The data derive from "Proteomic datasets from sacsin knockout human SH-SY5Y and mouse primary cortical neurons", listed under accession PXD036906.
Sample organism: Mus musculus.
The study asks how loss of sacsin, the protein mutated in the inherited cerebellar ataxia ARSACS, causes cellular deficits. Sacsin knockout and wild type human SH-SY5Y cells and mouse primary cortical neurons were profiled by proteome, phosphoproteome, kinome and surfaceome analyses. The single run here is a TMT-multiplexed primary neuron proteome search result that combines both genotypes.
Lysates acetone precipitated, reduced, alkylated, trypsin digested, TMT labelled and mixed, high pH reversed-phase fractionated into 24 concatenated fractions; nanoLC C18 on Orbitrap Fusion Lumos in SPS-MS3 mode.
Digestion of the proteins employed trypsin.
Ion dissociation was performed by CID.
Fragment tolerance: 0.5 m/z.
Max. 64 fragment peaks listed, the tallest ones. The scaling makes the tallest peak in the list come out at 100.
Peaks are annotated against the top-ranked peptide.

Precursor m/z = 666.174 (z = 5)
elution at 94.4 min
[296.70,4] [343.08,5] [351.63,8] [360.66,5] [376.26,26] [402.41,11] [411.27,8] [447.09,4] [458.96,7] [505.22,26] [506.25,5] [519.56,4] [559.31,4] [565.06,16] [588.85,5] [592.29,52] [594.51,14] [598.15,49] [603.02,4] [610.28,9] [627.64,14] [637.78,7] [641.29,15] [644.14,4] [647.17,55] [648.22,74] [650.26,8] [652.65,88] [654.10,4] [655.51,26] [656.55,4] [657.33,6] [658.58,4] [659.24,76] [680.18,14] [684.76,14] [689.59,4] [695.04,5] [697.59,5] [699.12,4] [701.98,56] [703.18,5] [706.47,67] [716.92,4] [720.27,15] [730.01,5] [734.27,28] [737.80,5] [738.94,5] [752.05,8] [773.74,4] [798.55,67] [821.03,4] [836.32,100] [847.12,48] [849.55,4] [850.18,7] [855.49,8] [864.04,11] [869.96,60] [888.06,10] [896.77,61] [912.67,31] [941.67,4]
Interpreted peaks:
- b1, 343.08
- y1, 376.26
- y2, 505.22
- y2 isotope, 506.25
- y3, 592.29
- b4-18 or b9(2+), 610.28
- y4, 720.27
- b19(3+), 798.55
- b20(3+), 836.32
- b21(3+), 869.96
- b22(3+), 912.67
Possible peptides: {"(+229.16)-ISVVVETVYTHVLHPYPTQITQSEK(+229.16)": 0.90}
PTMs: a TMT 6/10/11-plex tag on the N-terminus and a TMT 6/10/11-plex tag on K25
Formula: C147[13C]8H246N34[15N]2O44
Share of listed intensity explained: 30%
Precursor neutral mass: 3325.834 Da
Order not fixed by the main ion series: S2-Q19